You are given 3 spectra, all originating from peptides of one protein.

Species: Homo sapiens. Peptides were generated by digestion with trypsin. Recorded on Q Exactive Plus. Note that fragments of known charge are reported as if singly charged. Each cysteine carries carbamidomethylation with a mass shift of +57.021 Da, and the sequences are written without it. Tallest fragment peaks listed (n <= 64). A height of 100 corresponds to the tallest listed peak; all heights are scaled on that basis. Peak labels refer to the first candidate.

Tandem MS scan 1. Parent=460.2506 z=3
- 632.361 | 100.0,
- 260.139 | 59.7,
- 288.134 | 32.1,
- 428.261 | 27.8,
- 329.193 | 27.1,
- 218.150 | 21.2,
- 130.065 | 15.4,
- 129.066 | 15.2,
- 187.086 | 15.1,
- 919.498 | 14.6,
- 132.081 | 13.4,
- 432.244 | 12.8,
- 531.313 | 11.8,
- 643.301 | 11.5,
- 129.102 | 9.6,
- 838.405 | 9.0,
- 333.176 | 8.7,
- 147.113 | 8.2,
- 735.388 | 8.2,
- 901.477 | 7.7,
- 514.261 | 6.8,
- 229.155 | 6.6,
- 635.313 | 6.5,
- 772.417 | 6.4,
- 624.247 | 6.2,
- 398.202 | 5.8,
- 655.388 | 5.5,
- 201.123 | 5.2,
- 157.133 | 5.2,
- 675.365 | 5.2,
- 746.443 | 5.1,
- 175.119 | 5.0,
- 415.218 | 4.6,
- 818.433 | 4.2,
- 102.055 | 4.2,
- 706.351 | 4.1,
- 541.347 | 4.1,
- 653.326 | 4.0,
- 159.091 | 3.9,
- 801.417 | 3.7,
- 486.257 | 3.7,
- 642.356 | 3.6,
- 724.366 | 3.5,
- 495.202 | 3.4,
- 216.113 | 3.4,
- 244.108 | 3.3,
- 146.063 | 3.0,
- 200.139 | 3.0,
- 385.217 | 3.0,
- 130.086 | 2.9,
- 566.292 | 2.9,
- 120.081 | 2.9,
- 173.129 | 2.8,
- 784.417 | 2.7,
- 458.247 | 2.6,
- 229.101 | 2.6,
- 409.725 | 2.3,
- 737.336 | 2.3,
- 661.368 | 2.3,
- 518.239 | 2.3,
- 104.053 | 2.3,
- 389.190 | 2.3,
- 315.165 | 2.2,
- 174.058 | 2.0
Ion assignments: y1 175.119 | y3 329.193 | y4 428.261 | y5 541.347 | y6 655.388 | b4 398.202 | b6 566.292 | b7 653.326 | b8 724.366 | b9 838.405 | b7-H2O 635.313 | b8-H2O 706.351
Top hit: TPQAPASANLVGPR
Match probability: 99%

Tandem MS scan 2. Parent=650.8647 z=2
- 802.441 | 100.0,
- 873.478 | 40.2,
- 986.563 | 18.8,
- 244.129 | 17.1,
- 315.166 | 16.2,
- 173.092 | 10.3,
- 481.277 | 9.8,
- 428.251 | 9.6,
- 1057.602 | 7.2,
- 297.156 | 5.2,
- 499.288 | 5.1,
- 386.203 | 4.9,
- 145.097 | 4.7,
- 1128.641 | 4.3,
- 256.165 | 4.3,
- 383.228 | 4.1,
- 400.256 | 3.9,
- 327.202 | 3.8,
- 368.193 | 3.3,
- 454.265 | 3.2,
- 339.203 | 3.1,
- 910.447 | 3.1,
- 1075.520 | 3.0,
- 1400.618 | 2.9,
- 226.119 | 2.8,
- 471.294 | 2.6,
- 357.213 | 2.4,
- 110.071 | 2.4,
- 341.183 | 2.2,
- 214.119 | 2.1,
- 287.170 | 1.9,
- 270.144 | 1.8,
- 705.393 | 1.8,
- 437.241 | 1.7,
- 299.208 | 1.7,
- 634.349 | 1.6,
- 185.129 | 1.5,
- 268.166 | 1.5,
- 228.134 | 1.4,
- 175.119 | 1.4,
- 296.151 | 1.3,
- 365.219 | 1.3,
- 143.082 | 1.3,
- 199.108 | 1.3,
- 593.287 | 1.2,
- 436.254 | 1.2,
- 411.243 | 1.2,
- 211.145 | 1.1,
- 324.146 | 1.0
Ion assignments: y1 175.119 | y6 634.349 | y7 705.393 | y8 802.441 | y9 873.478 | y9²⁺ 437.241 | y10 986.563 | y11 1057.602 | y12 1128.641 | b2 173.092 | b3 244.129 | b4 315.166 | b5 428.251 | b6 499.288 | b3-H2O 226.119 | b4-H2O 297.156 | b6-H2O 481.277 | a2 145.097 | a4 287.170 | a5 400.256 | a6 471.294 | int AA 143.082 | int AL 185.129 | int AAA 214.119 | int AAL 256.165 | int AAAL 327.202
Top hit: TAAALAPASLTSAR
Match probability: 99%

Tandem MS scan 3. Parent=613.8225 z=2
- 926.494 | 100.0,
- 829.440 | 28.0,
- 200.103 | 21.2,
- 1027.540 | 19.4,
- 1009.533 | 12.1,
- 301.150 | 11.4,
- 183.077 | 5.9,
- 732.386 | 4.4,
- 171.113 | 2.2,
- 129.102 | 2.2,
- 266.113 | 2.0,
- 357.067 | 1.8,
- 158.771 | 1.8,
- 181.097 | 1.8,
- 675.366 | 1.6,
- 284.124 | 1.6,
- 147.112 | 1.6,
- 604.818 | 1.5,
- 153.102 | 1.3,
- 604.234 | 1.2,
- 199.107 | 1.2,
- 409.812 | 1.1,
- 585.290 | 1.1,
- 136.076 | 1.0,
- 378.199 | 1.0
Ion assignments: y1 147.112 | y4 378.199 | y7 675.366 | y8 732.386 | y9 829.440 | y10 926.494 | y11 1027.540 | b2 200.103 | b3 301.150 | y1-H2O 129.102 | y11-H2O 1009.533 | b2-NH3 183.077 | b3-NH3 284.124 | precursor-H2O²⁺ 604.818 | int TP-CO 171.113 | int TP-H2O 181.097 | int TP 199.107
Top hit: AQTPPGPSLSGSK
Match probability: 99%

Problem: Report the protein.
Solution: Serine/arginine repetitive matrix protein 2 (SRRM2, Q9UQ35).